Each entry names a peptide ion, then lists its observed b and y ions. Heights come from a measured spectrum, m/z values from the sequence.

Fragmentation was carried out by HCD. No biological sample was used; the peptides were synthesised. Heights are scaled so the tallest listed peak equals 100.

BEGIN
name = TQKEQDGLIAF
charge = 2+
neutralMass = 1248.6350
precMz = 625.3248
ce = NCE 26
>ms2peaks
166.09(39%) y1
230.11(18%) b2
237.12(77%) y2
350.21(9%) y3
358.21(3%) b3
394.18(4%) b7++
450.72(43%) b8++
487.25(6%) b4
507.27(31%) b9++
542.79(16%) b10++
615.31(7%) b5
730.34(8%) b6
787.36(11%) b7
900.44(100%) b8
1013.53(60%) b9
1020.54(17%) y9
1084.56(12%) b10
END

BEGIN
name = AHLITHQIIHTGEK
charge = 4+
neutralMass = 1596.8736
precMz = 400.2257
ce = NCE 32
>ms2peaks
147.11(27%) y1
167.09(2%) y3++
209.10(100%) b2
276.16(7%) y2
286.15(15%) y5++
322.19(44%) b3
333.18(30%) y3
342.69(2%) y6++
401.22(41%) b7++
434.22(54%) y4
435.27(4%) b4
457.76(8%) b8++
463.93(3%) y12+++
531.79(19%) y9++
536.32(4%) b5
571.28(30%) y5
582.31(13%) y10++
673.38(4%) b6
684.37(16%) y6
797.45(11%) y7
801.44(3%) b7
914.52(3%) b8
925.51(12%) y8
END

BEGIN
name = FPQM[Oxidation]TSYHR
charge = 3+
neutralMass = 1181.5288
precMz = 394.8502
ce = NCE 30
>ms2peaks
156.59(16%) y2++
175.12(96%) y1
238.12(14%) y3++
245.13(9%) b2
281.64(11%) y4++
312.18(100%) y2
332.16(13%) y5++
405.68(11%) y6++
469.71(17%) y7++
475.24(97%) y3
518.24(69%) y8++
520.22(6%) b4
562.27(69%) y4
663.32(71%) y5
810.36(38%) y6
938.41(13%) y7
END

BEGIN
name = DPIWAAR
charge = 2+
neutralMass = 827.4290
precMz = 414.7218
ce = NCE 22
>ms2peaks
175.12(3%) y1
213.09(21%) b2
246.16(5%) y2
308.68(8%) y5++
317.19(28%) y3
326.17(21%) b3
357.21(24%) y6++
503.27(100%) y4
512.25(4%) b4
583.29(1%) b5
616.36(34%) y5
END

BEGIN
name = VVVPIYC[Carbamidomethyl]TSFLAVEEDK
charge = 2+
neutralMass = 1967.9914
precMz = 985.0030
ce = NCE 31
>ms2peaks
147.11(4%) y1
199.14(100%) b2
262.14(11%) y2
298.21(10%) b3
391.18(7%) y3
395.27(4%) b4
508.35(1%) b5
520.22(23%) y4
619.29(16%) y5
690.33(24%) y6
731.33(2%) y12++
803.41(17%) y7
836.40(28%) y14++
885.93(6%) y15++
950.48(12%) y8
1037.52(18%) y9
1138.56(24%) y10
1298.59(28%) y11
1461.66(45%) y12
1574.74(7%) y13
1671.79(27%) y14
1770.86(1%) y15
END

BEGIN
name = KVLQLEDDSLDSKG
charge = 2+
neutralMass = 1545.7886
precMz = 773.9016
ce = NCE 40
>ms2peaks
204.13(92%) y2
228.17(23%) b2
291.17(100%) y3
341.25(23%) b3
406.19(46%) y4
469.31(8%) b4
519.28(15%) y5
582.40(8%) b5
606.31(23%) y6
711.44(8%) b6
721.34(15%) y7
826.47(8%) b7
941.49(15%) b8
1028.53(8%) b9
1078.49(15%) y10
END